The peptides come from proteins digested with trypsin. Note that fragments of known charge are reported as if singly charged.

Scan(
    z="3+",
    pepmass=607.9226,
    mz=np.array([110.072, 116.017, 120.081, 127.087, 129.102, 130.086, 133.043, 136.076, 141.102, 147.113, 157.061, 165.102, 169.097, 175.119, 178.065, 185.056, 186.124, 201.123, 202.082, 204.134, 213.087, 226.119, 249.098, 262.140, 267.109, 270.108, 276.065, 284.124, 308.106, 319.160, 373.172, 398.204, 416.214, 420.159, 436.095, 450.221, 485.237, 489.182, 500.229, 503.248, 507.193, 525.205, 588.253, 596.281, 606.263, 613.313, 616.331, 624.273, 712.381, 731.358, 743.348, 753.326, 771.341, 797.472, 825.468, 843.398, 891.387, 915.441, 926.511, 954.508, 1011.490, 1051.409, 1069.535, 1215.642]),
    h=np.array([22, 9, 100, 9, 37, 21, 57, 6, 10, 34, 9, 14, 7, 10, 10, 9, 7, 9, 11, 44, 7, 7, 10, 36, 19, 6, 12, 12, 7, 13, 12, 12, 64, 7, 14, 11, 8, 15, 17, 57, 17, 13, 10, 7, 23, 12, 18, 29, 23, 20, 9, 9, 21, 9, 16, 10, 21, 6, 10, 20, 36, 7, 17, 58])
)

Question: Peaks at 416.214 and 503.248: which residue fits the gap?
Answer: That is a gap of 87.034, so it matches serine (S) (residue mass 87.032).

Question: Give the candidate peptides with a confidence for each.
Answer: EHNGSVFC(cam)C(cam)DISPDGK
Conf.: 0.99

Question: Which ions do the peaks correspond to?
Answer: {"147.113": "y1+", "204.134": "y2+", "319.160": "y3+", "416.214": "y4+", "503.248": "y5+", "616.331": "y6+", "731.358": "y7+", "891.387": "y8+", "1051.409": "y9+", "267.109": "b2+", "525.205": "b5+", "624.273": "b6+", "771.341": "b7+", "129.102": "y1-H2O+", "130.086": "y1-NH3+", "186.124": "y2-H2O+", "398.204": "y4-H2O+", "485.237": "y5-H2O+", "249.098": "b2-H2O+", "420.159": "b4-H2O+", "507.193": "b5-H2O+", "606.263": "b6-H2O+", "753.326": "b7-H2O+", "596.281": "a6+", "743.348": "a7+", "201.123": "internal-IS", "213.087": "internal-PD", "270.108": "internal-PDG", "276.065": "internal-C(cam)D", "308.106": "internal-FC(cam)", "436.095": "internal-C(cam)C(cam)D", "110.072": "imm H", "120.081": "imm F", "133.043": "imm C(cam)"}

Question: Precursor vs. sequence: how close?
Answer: Since the calculated m/z is 607.9225, the error works out to +0.1 ppm.

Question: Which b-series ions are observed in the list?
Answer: b2, b5, b6 and b7.